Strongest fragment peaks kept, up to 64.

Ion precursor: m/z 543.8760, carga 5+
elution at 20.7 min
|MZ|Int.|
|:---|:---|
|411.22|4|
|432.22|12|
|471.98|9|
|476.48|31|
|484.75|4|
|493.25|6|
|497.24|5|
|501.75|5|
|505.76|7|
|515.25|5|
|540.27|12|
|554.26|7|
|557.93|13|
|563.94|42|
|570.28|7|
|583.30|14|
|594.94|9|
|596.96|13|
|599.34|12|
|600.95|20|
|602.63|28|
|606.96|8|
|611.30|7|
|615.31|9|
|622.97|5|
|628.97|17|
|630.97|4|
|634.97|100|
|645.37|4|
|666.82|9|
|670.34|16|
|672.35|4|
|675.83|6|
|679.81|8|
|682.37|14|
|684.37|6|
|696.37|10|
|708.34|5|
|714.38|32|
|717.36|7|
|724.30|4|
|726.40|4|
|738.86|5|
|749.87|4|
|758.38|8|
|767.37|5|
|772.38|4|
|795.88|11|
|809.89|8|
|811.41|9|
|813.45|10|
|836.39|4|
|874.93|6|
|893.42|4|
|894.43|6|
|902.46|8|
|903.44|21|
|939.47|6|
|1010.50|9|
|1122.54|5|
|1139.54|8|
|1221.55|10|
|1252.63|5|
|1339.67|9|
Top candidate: AKQGETVVPGGTGGHSLEAQEHLAEGR
ID confidence: 99%
Formula: C113H183N37O41; Mass error: +2.4 ppm; Observed mass: 2714.344 Da; Order not shown by the fragments: A1-T6, G11-T12, H22-L23, A24-R27
Labelled peaks:
| m/z | ion |
|---|---|
| 432.22 | y4 |
| 682.37 | y6 |
| 811.41 | y7 |
| 939.47 | y8 |
| 1010.50 | y9 |
| 505.76 | y9²⁺ |
| 1139.54 | y10 |
| 570.28 | y10²⁺ |
| 1252.63 | y11 |
| 1339.67 | y12 |
| 670.34 | y12²⁺ |
| 738.86 | y13²⁺ |
| 767.37 | y14²⁺ |
| 795.88 | y15²⁺ |
| 874.93 | y17²⁺ |
| 903.44 | y18²⁺ |
| 602.63 | y18³⁺ |
| 634.97 | y19³⁺ |
| 615.31 | b6 |
| 714.38 | b7 |
| 813.45 | b8 |
| 1122.54 | y10-NH3 |
| 894.43 | y18-H2O²⁺ |
| 497.24 | b5-NH3 |
| 696.37 | b7-H2O |
| 583.30 | b13-NH3²⁺ |
| 540.27 | parent-H2O⁵⁺ |

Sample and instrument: The sample was taken from Arabidopsis thaliana. Conditions of this sample: material: rosette leaf, StrepTactin affinity eluate. For digestion, trypsin was used. The mass spectrometer used for acquisition was Q Exactive.